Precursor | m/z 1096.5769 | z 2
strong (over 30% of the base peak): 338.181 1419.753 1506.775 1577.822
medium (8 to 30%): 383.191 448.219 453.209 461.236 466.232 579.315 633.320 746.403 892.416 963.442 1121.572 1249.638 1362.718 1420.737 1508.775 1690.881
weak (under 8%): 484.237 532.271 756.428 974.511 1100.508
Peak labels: b4-H2O+ (383.191), y5+ (461.236), b5-H2O+ (484.237), y6+ (532.271), y7+ (633.320), y8+ (746.403), y10+ (974.511), y11+ (1121.572), y12+ (1249.638), y13+ (1362.718), y14+ (1419.753), y15+ (1506.775), y16+ (1577.822), y17+ (1690.881)
Best candidate: EGITTLASGLQFEVLTAGEGAK
Confidence in the match: 99%
Mods: none
Chemical formula: C96H158N24O34
Precursor mass error: +0.9 ppm
Intensity explained: 60%
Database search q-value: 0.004
Source protein: Peptidyl-prolyl cis-trans isomerase (fklB-I, Q88Q14)
Precursor neutral mass: 2191.139 Da
Order not shown by the fragments: E1-T5, E13-V14, G18-K22

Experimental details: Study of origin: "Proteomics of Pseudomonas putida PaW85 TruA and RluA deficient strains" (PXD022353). Organism of origin: Pseudomonas putida KT2440. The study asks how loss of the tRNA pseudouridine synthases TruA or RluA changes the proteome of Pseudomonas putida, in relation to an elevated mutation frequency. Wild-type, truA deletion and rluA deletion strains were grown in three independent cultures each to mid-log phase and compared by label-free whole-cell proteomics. Recorded for this sample: strain: PaW85 (KT2440 isogenic); material: whole cells; genotype: rluA deletion; medium: M9 glucose + casamino acids; time: mid-log phase. The peptides come from proteins digested with trypsin. Mass spectrometer: LTQ Orbitrap XL.